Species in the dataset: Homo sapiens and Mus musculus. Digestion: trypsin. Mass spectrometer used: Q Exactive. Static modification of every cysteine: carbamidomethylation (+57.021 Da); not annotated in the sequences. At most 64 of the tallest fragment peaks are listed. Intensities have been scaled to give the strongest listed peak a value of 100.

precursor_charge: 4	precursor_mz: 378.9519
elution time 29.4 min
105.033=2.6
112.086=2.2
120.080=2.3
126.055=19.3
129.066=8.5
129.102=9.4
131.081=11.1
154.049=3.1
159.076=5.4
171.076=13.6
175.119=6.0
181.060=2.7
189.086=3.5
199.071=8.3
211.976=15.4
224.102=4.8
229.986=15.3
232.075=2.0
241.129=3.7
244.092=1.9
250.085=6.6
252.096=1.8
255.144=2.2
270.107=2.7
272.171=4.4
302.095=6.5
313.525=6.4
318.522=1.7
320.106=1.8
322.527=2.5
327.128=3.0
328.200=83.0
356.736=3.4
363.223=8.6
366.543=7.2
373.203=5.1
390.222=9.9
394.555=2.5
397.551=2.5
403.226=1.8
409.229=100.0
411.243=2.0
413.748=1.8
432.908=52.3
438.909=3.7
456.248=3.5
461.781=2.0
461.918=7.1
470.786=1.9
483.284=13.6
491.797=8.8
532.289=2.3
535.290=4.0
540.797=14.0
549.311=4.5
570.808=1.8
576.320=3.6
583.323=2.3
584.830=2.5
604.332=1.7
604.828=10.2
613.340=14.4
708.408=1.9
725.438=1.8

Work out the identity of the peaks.
y1 +R = 175.119, y2 +P = 272.171, y6 = 725.438, y6(2+) = 363.223, y8(2+) +TR = 491.797, y8(3+) = 328.200, y9(2+) +D = 549.311, y9(3+) = 366.543, y10(2+) +A = 584.830, y10(3+) = 390.222, y11(2+) +G = 613.340, y11(3+) = 409.229, y12(3+) +A = 432.908, y13(3+) +S = 461.918, y2-NH3 = 255.144, y3-NH3 = 411.243, y6-NH3 = 708.408, y8-NH3(2+) = 483.284, y9-NH3(2+) = 540.797, y10-NH3(2+) = 576.320, y11-H2O(2+) = 604.332, y11-NH3(2+) = 604.828, b2-H2O = 199.071, b3-H2O = 270.107, b4-H2O = 327.128, a2 = 189.086, internal AG = 129.066, internal SA-CO = 131.081, internal SA = 159.076, internal GAD = 244.092, imm. R-NH3 = 112.086

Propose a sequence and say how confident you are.
ESAGADTRPTVRPR (confidence 0.99)

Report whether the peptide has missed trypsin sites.
None were missed.